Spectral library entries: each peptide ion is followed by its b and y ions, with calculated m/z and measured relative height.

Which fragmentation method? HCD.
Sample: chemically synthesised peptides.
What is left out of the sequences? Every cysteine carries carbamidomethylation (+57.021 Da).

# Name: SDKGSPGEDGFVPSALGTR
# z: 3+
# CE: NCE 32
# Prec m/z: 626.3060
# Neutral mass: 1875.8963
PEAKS
167.0977/1 [y3(2+)]
175.1190/5 [y1]
203.0663/1 [b2]
331.1612/1 [b3]
333.1881/4 [y3]
351.2007/33 [y7(2+)]
379.6694/1 [b8(2+)]
388.1827/1 [b4]
400.7349/3 [y8(2+)]
437.1829/1 [b9(2+)]
446.2722/4 [y4]
465.6936/4 [b10(2+)]
475.2147/5 [b5]
517.3093/6 [y5]
539.2278/3 [b11(2+)]
572.2675/1 [b6]
588.7620/2 [b12(2+)]
604.3413/15 [y6]
629.2889/2 [b7]
701.3940/100 [y7]
758.3315/3 [b8]
800.4625/9 [y8]
873.3585/3 [b9]
930.3799/11 [b10]
947.5309/1 [y9]
1077.4484/14 [b11]
1176.5167/5 [b12]

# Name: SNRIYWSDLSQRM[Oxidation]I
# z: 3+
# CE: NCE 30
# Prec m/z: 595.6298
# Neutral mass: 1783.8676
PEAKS
132.1019/11 [y1]
325.6682/5 [y5(2+)]
358.1833/8 [b3]
382.2102/6 [y6(2+)]
410.7086/11 [b6(2+)]
435.2384/11 [y3]
454.2247/11 [b7(2+)]
471.2674/12 [b4]
483.2397/5 [y8(2+)]
511.7382/13 [b8(2+)]
563.2970/31 [y4]
568.2802/8 [b9(2+)]
634.3307/55 [b5]
650.3290/100 [y5]
753.8760/10 [b12(2+)]
763.4131/24 [y6]
792.4036/6 [y12(2+)]
820.4100/23 [b6]
878.4400/25 [y7]
907.4421/9 [b7]
965.4720/23 [y8]
1022.4690/65 [b8]

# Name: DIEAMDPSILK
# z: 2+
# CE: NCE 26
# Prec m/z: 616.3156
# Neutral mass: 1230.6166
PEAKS
147.1128/8 [y1]
229.1183/65 [b2]
260.1969/11 [y2]
358.1609/37 [b3]
373.2809/1 [y3]
402.2202/7 [y7(2+)]
429.1980/25 [b4]
460.3130/2 [y4]
502.2601/6 [y9(2+)]
557.3657/71 [y5]
558.8021/2 [y10(2+)]
560.2385/4 [b5]
672.3926/36 [y6]
675.2654/3 [b6]
803.4332/50 [y7]
874.4703/75 [y8]
972.4343/1 [b9]
1003.5129/100 [y9]
1085.5183/1 [b10]

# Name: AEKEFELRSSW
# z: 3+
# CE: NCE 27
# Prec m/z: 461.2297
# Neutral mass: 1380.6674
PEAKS
201.0870/31 [b2]
205.0972/37 [y1]
292.1292/9 [y2]
324.6768/6 [y5(2+)]
329.1819/7 [b3]
367.6714/7 [b6(2+)]
379.1612/3 [y3]
458.2245/21 [b4]
502.2640/16 [b8(2+)]
535.2623/54 [y4]
545.7800/14 [b9(2+)]
589.2960/46 [b10(2+)]
591.3011/63 [y9(2+)]
605.2930/19 [b5]
648.3464/100 [y5]
655.8224/39 [y10(2+)]
734.3356/21 [b6]
777.3890/29 [y6]
924.4574/22 [y7]
1053.5000/16 [y8]

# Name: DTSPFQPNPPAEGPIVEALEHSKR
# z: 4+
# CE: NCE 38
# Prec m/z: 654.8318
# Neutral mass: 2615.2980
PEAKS
175.1190/24 [y1]
217.0819/18 [b2]
264.1561/6 [y4(2+)]
303.2139/6 [y2]
304.1139/1 [b3]
328.6774/2 [y5(2+)]
385.2194/5 [y6(2+)]
390.2459/14 [y3]
401.1667/3 [b4]
420.7379/8 [y7(2+)]
426.9103/2 [y11(3+)]
485.2592/6 [y8(2+)]
527.3049/29 [y4]
534.7935/16 [y9(2+)]
544.9617/9 [y15(3+)]
548.2351/3 [b5]
577.3126/34 [y16(3+)]
591.3355/3 [y10(2+)]
639.8619/13 [y11(2+)]
656.3475/24 [y5]
668.3726/20 [y12(2+)]
676.2937/5 [b6]
732.8939/9 [y13(2+)]
768.4125/14 [y14(2+)]
769.4315/21 [y6]
816.9388/46 [y15(2+)]
840.4686/27 [y7]
865.4652/100 [y16(2+)]
887.3893/2 [b8]
969.5112/37 [y8]
971.0131/4 [y18(2+)]
1068.5796/22 [y9]
1181.6637/3 [y10]
1278.7164/11 [y11]
1335.7379/12 [y12]
1464.7805/4 [y13]
1535.8176/3 [y14]
1632.8704/4 [y15]